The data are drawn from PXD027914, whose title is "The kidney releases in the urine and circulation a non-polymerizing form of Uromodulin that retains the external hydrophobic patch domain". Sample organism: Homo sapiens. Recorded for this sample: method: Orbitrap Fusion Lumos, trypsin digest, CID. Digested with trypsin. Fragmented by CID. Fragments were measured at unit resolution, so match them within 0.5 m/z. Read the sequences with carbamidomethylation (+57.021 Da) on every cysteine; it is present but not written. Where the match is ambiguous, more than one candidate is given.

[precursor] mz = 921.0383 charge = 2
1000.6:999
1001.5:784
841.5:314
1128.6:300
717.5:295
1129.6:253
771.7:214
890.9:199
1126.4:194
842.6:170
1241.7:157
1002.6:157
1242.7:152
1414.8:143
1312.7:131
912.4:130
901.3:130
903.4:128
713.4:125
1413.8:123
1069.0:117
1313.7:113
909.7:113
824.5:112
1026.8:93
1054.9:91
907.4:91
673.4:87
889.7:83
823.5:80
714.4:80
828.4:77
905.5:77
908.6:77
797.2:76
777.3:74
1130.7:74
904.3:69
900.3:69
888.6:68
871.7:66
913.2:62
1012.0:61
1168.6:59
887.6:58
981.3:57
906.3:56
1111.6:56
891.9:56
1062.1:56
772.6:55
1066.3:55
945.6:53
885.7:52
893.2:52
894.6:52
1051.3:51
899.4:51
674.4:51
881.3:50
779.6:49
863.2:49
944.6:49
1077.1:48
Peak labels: 673.4: y6, 903.4: y8, 1000.6: y9, 1128.6: y10, 1241.7: y11, 1312.7: y12, 1413.8: y13, 771.7: y14++, 871.7: y16++, 713.4: b7, 841.5: b8, 1168.6: b11, 1111.6: y10-NH3, 823.5: b8-H2O, 824.5: b8-NH3, 842.6: b8 M+1, 904.3: y8 M+1, 1001.5: y9 M+1, 1129.6: y10 M+1, 1242.7: y11 M+1, 1313.7: y12 M+1
Putative IDs:
* VSLKTALQPMVSALNIR (99%)
Modifications: none; Calculated monoisotopic mass: 1840.0604 Da; Mass error: +0.9 ppm; Intensity explained: 55%; Observed mass: 1840.062 Da; Order taken from the database: S2-L3, M10-V11, S12-R17